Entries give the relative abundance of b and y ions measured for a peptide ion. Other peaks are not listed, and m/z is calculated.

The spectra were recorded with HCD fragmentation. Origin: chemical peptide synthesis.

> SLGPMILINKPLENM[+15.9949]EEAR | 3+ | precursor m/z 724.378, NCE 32
175.119;221 y1+
201.123;371 b2+
246.156;191 y2+
258.145;68 b3+
355.198;88 b4+
375.199;181 y3+
486.238;66 b5+
552.753;205 y9++
599.322;58 b6+
616.801;234 y10++
673.822;317 y11++
730.364;435 y12++
765.320;219 y6+
786.906;914 y13++
843.448;572 y14++
908.968;277 y15++
957.495;178 y16++
963.489;382 b17++
986.006;330 y17++
1104.499;1000 y9+

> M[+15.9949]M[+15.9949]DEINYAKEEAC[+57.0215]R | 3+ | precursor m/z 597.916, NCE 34
175.119;144 y1+
295.078;105 b2+
335.150;79 y2+
396.687;200 y6++
406.187;260 y3+
410.105;23 b3+
432.206;87 y7++
513.737;102 y8++
535.229;466 y4+
539.148;161 b4+
570.759;373 y9++
627.301;177 y10++
652.232;68 b5+
664.272;1000 y5+
691.822;211 y11++
749.336;227 y12++
766.275;107 b6+
792.367;732 y6+
822.853;33 y13++
863.404;504 y7+
1026.467;189 y8+
1140.510;220 y9+
1253.594;51 y10+

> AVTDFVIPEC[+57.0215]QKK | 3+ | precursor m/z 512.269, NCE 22
171.113;153 b2+
272.160;21 b3+
395.200;61 y6++
451.742;21 y7++
501.276;24 y8++
563.297;7 y4+
574.810;88 y9++
632.324;115 y10++
633.324;38 b6+
682.848;1000 y11++
732.382;26 y12++
789.392;207 y6+
902.476;43 y7+
1001.545;8 y8+

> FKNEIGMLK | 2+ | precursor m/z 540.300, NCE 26
147.113;175 y1+
260.197;50 y2+
276.171;260 b2+
390.214;33 b3+
448.259;106 y4+
466.765;280 y8++
519.256;47 b4+
561.343;40 y5+
690.385;111 y6+
804.428;1000 y7+
933.486;105 b8+

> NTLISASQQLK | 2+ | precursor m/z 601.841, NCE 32
147.113;77 y1+
216.098;589 b2+
260.197;77 y2+
329.182;406 b3+
381.211;7 y7++
388.255;74 y3+
437.753;9 y8++
442.266;40 b4+
494.295;5 y9++
516.314;41 y4+
529.298;13 b5+
600.335;6 b6+
603.346;182 y5+
674.383;177 y6+
761.415;1000 y7+
874.499;664 y8+
987.583;256 y9+
1088.631;9 y10+

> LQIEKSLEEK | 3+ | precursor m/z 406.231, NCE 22
147.113;157 y1+
242.150;148 b2+
276.155;48 y2+
406.747;1000 b7++
431.729;26 y7++
488.271;489 y8++
552.301;272 y9++
605.314;49 y5+
733.409;30 y6+

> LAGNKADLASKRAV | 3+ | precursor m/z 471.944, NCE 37
118.086;20 y1+
185.128;310 b2+
189.123;7 y2+
237.163;9 y4++
242.150;31 b3+
280.679;141 y5++
316.198;146 y6++
335.680;21 b7++
345.224;165 y3+
356.193;22 b4+
372.740;157 y7++
430.253;42 y8++
465.772;116 y9++
473.319;241 y4+
484.288;26 b5+
529.819;334 y10++
535.304;20 b11++
555.325;27 b6+
560.352;1000 y5+
586.841;124 y11++
615.352;388 y12++
631.389;894 y6+
650.870;549 y13++
670.352;298 b7+
744.473;562 y7+
783.436;36 b8+
859.500;779 y8+
930.537;877 y9+
1058.632;77 y10+